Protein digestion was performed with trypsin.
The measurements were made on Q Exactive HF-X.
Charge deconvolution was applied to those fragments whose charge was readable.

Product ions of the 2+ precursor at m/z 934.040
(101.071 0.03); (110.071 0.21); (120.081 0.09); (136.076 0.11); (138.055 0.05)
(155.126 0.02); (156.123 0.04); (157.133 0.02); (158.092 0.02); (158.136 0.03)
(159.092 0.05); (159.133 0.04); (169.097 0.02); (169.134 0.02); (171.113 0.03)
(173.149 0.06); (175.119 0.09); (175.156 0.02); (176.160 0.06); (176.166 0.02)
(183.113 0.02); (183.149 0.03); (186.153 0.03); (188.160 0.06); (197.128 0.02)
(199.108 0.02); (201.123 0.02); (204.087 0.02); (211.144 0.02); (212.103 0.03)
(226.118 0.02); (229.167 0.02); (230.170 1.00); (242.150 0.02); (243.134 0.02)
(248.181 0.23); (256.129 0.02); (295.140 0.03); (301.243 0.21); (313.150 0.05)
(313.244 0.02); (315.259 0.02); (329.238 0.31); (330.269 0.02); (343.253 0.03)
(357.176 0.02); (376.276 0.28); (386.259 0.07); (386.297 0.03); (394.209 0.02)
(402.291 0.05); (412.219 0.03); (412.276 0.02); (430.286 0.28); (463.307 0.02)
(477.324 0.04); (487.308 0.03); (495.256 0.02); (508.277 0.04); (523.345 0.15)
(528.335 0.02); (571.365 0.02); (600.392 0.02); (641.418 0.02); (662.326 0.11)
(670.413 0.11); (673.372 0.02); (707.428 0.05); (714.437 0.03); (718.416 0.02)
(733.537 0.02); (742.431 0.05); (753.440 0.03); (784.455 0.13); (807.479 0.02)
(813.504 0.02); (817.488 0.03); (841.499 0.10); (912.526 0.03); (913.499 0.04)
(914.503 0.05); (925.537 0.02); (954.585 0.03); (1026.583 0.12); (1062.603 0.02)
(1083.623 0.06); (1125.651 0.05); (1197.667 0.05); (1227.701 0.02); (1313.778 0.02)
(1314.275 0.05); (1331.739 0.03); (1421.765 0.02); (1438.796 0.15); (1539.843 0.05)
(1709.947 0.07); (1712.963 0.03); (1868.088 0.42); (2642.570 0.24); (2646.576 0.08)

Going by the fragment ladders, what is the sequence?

Since the precursor at m/z 934.040 has charge 2+, its neutral mass is 1866.065 Da.

Starting from water plus a proton (19.018), the y series reads from the C-terminus:
y1 376.276: +357.258 = K(+229.16)
y2 523.345: +147.069 = F
y3 670.413: +147.068 = F
y4 784.455: +114.042 = N
y5 913.499: +129.044 = E
y6 1026.583: +113.084 = L/I
y7 1125.651: +99.068 = V
Whole peptide (MH+) minus the last y ion: 741.42 = a gap, left open

Beginning at a proton (1.007), read the b ions from the N-terminus:
b1 329.238: +328.231 = V with the terminal +229.16
b2 430.286: +101.048 = T
b? 742.431: +312.145 = a gap, left open
b? 841.499: +99.068 = V
b? 954.585: +113.086 = L/I
b? 1083.623: +129.038 = E
b? 1197.667: +114.044 = N
Interval from the last b ion to the full peptide (MH+ less H2O): 651.40 = a gap, left open

Combined: [TMT6plex]-VT[312.145]VLENFFK[TMT6plex]. These steps give only the mass of each gap. Mass does not tell L from I, so L stands for either.

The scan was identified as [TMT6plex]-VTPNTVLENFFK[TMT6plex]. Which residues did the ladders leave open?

- PNT: calculated 312.143, observed 312.145
The peptide's calculated mass is 1866.066 Da.

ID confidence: 0.99
Peak assignments: 120.08 imm(F); 230.17 tag ion; 295.14 int. TPN-H2O; 301.24 a1; 313.15 int. TPN; 329.24 b1; 357.18 int. LEN; 376.28 y1; 402.29 a2; 412.22 int. PNTV; 412.28 b2-H2O; 430.29 b2; 523.35 y2; 670.41 y3; 714.44 a5; 742.43 b5; 784.46 y4; 813.50 a6; 841.50 b6; 913.50 y5; 954.59 b7; 1026.58 y6; 1083.62 b8; 1125.65 y7; 1197.67 b9